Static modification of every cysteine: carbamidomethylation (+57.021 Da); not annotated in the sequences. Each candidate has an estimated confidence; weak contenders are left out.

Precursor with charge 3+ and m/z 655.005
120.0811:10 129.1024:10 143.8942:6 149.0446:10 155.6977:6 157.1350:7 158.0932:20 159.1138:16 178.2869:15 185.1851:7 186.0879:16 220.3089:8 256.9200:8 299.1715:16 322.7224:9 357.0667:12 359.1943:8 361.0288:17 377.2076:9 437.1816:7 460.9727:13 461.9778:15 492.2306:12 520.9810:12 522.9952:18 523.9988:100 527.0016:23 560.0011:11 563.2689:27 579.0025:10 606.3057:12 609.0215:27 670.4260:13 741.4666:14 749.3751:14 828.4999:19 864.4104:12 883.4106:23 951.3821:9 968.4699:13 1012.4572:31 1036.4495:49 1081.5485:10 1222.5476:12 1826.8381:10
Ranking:
1) KKGGSVLASVGDDSVADETK | 0.99
Monoisotopic mass: 1961.9906 Da | Share of listed intensity explained: 27% | Bond coverage: 10 of 19 | Measured neutral mass: 1961.993 Da | Order not shown by the fragments: G3-L7, G11-D12, S14-V15, E18-K20
Annotated peaks:
| m/z | ion |
|---|---|
| 377.2076 | y3 |
| 492.2306 | y4 |
| 563.2689 | y5 |
| 749.3751 | y7 |
| 864.4104 | y8 |
| 1036.4495 | y10 |
| 1222.5476 | y12 |
| 129.1024 | b2^2+ |
| 670.4260 | b7 |
| 741.4666 | b8 |
| 828.4999 | b9 |
| 359.1943 | y3-18 |

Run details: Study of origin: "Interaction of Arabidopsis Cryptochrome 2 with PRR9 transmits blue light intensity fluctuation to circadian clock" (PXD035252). The biological source of the sample is Arabidopsis thaliana. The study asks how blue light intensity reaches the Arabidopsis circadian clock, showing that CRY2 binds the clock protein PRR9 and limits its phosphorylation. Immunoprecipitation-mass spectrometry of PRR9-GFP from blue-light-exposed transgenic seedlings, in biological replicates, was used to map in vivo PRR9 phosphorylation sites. Proteins were digested with trypsin. MS instrument: Orbitrap Fusion Lumos | fragmentation: HCD.